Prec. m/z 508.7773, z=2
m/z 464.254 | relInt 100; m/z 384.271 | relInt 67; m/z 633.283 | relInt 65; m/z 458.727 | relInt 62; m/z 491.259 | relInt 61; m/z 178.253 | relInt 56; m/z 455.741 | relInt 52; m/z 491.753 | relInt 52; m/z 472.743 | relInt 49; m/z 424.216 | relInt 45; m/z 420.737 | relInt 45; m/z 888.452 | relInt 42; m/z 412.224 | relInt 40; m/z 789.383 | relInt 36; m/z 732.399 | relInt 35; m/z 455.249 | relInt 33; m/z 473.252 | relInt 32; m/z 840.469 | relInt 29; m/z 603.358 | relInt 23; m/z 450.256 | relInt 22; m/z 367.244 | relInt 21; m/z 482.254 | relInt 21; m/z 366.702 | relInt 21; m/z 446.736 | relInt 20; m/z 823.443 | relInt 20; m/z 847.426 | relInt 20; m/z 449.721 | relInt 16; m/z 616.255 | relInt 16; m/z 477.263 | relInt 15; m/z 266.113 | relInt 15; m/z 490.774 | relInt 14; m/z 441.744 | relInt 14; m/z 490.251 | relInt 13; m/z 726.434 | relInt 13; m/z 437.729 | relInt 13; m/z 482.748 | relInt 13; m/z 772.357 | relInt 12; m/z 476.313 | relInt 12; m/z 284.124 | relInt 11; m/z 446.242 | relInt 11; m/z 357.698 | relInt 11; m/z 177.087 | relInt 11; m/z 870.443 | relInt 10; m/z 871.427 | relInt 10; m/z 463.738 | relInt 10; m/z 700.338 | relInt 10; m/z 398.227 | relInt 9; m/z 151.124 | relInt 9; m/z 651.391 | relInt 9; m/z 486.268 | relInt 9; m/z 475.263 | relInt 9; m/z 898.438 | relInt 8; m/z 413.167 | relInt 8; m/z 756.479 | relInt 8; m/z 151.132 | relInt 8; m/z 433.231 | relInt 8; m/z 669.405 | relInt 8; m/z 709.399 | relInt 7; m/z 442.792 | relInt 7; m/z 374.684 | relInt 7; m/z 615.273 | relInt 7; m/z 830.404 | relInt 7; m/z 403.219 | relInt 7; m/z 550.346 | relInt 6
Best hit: KVRPSTGNSA (secure, 99%)
Modified residues: none | Chemical formula: C41H73N15O15 | Calculated mass: 1015.5411 Da | Error: -1.0 ppm | Explained intensity: 44% | Bonds covered: 6 of 9 | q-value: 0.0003 | Precursor neutral mass: 1015.540 Da
Labelled peaks: 177.09 is y2, 367.24 is b3-NH3, 384.27 is b3, 412.22 is b8-NH3²⁺, 420.74 is b8²⁺, 455.25 is b9-H2O²⁺, 455.74 is b9-NH3²⁺, 464.25 is b9²⁺, 550.35 is b5-H2O, 615.27 is y7-H2O, 616.26 is y7-NH3, 633.28 is y7, 651.39 is b6-H2O, 669.41 is b6, 709.40 is b7-NH3, 772.36 is y8-NH3, 789.38 is y8, 823.44 is b8-NH3, 840.47 is b8, 870.44 is y9-H2O, 871.43 is y9-NH3, 888.45 is y9

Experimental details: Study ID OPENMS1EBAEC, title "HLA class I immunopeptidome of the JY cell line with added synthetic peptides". Sample origin: Homo sapiens. These are peptides measured without any protease digest. Note that fragmentation was by CID.